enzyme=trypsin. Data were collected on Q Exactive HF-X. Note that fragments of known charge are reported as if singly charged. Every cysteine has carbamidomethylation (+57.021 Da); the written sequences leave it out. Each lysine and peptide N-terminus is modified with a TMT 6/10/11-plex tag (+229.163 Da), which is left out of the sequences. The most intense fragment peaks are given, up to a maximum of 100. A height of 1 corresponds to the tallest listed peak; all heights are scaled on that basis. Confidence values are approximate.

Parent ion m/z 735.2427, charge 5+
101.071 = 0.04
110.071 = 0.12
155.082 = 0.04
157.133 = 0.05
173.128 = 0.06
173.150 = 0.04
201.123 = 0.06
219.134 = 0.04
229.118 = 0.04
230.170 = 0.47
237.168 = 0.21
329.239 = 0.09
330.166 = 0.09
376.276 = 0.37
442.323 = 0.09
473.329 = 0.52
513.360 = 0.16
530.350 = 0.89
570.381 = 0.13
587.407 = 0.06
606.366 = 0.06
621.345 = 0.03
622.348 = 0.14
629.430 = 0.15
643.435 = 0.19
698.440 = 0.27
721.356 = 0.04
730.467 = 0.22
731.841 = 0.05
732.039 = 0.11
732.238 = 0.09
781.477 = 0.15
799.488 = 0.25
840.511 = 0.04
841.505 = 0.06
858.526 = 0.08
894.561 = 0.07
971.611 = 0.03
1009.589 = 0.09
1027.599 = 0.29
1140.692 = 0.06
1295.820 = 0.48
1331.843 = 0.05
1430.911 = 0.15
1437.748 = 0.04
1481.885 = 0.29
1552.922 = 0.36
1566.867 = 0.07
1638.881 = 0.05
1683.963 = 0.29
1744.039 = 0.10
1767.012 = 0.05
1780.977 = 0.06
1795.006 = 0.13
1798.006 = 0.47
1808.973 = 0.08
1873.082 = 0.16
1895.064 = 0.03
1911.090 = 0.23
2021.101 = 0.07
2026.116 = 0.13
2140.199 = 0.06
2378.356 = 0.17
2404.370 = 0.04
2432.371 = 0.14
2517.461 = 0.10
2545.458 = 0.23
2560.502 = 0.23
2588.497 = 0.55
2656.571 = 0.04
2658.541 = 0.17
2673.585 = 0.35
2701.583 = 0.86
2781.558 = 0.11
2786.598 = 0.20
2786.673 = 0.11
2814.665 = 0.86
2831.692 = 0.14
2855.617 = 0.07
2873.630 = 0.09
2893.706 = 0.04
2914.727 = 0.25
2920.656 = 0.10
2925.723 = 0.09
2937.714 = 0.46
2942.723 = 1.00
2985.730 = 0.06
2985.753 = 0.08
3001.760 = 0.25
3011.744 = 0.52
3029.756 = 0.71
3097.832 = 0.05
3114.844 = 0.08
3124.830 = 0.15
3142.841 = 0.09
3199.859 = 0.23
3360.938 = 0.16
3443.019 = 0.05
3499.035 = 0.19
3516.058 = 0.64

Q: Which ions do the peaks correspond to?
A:
376.276: y_1
473.329: y_2
237.168: y_2²⁺
530.350: y_3
643.435: y_4
730.467: y_5
858.526: y_6
971.611: y_7
721.356: b_5
1437.748: b_9
1795.006: b_10
2021.101: b_12
2378.356: b_13
2588.497: b_15
2701.583: b_16
2814.665: b_17
2942.723: b_18
3029.756: b_19
3142.841: b_20
3199.859: b_21
840.511: y_6-H2O
841.505: y_6-NH3
3011.744: b_19-H2O
3124.830: b_20-H2O
1767.012: a_10
2560.502: a_15
2673.585: a_16
2786.673: a_17
2914.727: a_18
3001.760: a_19
3114.844: a_20
731.841: precursor-NH3⁵⁺
155.082: internal GP
173.128: internal SL-CO
201.123: internal SL
101.071: Q immonium
230.170: cleaved tag
732.039: precursor-NH3⁵⁺ 13C
732.238: precursor-NH3⁵⁺ 13C2

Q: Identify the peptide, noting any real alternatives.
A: TSSSETEEKKPEKPLILQSLGPK
Conf.: confident

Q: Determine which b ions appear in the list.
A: b5, b9, b10, b12, b13, b15, b16, b17, b18, b19, b20 and b21.